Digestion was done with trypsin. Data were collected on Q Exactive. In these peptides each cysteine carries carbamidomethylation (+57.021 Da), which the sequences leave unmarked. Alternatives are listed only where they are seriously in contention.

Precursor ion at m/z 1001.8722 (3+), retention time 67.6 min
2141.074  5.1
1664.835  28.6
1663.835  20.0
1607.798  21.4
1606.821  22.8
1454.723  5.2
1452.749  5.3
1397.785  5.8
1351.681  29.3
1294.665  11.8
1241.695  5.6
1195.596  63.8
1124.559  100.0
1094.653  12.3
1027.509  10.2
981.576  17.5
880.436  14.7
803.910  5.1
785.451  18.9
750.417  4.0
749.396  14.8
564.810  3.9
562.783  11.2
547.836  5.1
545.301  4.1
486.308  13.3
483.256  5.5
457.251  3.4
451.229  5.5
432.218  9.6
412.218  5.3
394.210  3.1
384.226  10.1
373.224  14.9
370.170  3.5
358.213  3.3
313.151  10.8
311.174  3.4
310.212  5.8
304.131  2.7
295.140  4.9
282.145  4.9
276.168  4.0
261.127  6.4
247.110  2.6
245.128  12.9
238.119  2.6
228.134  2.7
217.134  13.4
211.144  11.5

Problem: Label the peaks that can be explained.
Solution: 432.218 = y3 | 545.301 = y4 | 749.396 = y6 | 880.436 = y7 | 1027.509 = y8 | 1124.559 = y9 | 562.783 = y9++ | 1195.596 = y10 | 1294.665 = y11 | 1351.681 = y12 | 1452.749 = y13 | 1606.821 = y15 | 803.910 = y15++ | 1663.835 = y16 | 211.144 = b2 | 358.213 = b3 | 486.308 = b4 | 785.451 = b7 | 981.576 = b9 | 1094.653 = b10 | 547.836 = b10++ | 1241.695 = b11 | 1397.785 = b13 | 384.226 = b7-H2O++ | 217.134 = internal PF-CO | 228.134 = internal GVA | 245.128 = internal PF | 247.110 = internal M(+15.99)V | 261.127 = internal IM(+15.99) | 304.131 = internal M(+15.99)VG | 310.212 = internal PVI | 311.174 = internal VGPG | 313.151 = internal GPGT | 373.224 = internal PFK | 412.218 = internal PGTGV | 457.251 = internal PVIM(+15.99) | 483.256 = internal PGTGVA | 1664.835 = y16 isotope

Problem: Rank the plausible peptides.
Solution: LPFKPTTPVIM(+15.99)VGPGTGVAPFMGFIQER [99%]

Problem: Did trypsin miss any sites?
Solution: None were missed.

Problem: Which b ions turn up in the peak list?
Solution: b2, b3, b4, b7, b9, b10, b11 and b13.

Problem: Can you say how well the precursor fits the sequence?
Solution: The error is +6.2 ppm relative to the theoretical m/z of 1001.8660.